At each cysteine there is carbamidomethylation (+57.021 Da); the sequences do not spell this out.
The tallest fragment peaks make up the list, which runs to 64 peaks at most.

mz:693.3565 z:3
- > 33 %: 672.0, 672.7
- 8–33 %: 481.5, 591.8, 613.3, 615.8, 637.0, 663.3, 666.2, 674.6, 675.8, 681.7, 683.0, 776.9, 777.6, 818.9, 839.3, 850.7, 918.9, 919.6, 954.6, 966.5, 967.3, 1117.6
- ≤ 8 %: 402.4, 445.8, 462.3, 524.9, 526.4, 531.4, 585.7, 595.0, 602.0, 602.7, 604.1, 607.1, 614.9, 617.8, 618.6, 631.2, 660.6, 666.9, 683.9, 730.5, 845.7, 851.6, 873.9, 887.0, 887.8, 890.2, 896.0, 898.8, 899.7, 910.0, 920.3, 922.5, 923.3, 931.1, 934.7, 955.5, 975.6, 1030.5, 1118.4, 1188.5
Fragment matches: 402.4 is y4; 531.4 is y5 +E; 730.5 is y7 +KA; 1117.6 is y11; 1188.5 is y12 +A; 595.0 is y12 2+; 663.3 is y13 2+ +H; 776.9 is y16 2+ +GIG; 850.7 is y17 2+ +M(+15.99); 918.9 is y18 2+ +H; 613.3 is y18 3+; 954.6 is y19 2+ +A; 637.0 is y19 3+; 526.4 is b5; 481.5 is b10 2+; 524.9 is b11 2+ +S; 617.8 is b13 2+ +GE; 839.3 is b17 2+; 931.1 is b19 2+ +IA; 966.5 is b20 2+ +A; 683.0 is y14-H2O 2+; 674.6 is y20 3+ or b14 2+; 1118.4 is y11 iso1
Leading candidate: GIAHM(+15.99)GIGHASGENKAEIAAK - 99%
Modified residues: oxidation on M5
Theoretical neutral mass: 2077.0375 Da
Mass error: +4.9 ppm
Bonds covered: 14 of 20
From protein: Cell division protein FtsZ (ftsZ, A0A136WE68)
Location: 222-242
Precursor neutral mass: 2077.048 Da
Order not shown by the fragments: G1-I2, G6-G8, G12-E13, K15-A16, I18-A19

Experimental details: Species in the dataset: Acetobacterium wieringae and Anaerotignum neopropionicum DSM 3847. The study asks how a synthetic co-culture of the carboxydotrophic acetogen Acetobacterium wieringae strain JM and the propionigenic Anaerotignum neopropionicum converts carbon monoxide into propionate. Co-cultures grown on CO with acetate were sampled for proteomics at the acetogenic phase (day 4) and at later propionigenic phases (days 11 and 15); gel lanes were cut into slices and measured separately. Sample details: strain: Acetobacterium wieringae strain JM + Anaerotignum neopropionicum DSM 3847; material: cell pellet; treatment: carbon monoxide with 20 mM acetate; medium: basal medium with 1 mM formate, 0.1 g/L yeast extract, 20 mM acetate, CO/N2/CO2 (50:30:20) headspace; time: day 15; extract: SDS lysate, in-gel trypsin digest; fraction: gel slice 2. Protein cleavage by trypsin. The spectra come from LTQ Orbitrap, and fragmentation was by CID. Fragment tolerance: 0.5 m/z.